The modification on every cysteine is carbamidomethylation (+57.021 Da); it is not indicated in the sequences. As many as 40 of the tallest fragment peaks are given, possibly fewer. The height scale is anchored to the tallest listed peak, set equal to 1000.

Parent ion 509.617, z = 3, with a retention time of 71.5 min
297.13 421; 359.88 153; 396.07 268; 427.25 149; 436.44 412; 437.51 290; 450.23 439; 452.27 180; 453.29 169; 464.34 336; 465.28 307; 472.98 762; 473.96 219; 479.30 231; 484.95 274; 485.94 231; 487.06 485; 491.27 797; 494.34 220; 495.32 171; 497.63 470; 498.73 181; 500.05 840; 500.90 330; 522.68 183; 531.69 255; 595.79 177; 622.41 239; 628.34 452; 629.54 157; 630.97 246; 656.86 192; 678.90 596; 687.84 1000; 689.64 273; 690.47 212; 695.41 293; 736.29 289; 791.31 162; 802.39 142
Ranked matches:
- LHSLLGDYYQAIK[+6.0201] [high]
PTMs: a heavy SILAC label on K13 | Theoretical neutral mass: 1525.8236 Da | Share of listed intensity explained: 26% | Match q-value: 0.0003 | Organism: Mus musculus | Neutral mass: 1525.829 Da | Stretches of unproven order: L1-D7, Q10-I12
Peak annotations: y5 628.34 | y6 791.31 | y6++ 396.07 | b7 736.29 | b8++ 450.23 | b9++ 531.69 | b12++ 687.84 | b7-H2O++ 359.88 | b11-H2O++ 622.41 | b10++ or y10++ 595.79

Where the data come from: The origin of the sample is Mus musculus. Proteolysis: trypsin. Instrument | LTQ Orbitrap. MS2 resolution: low (0.5 m/z tolerance).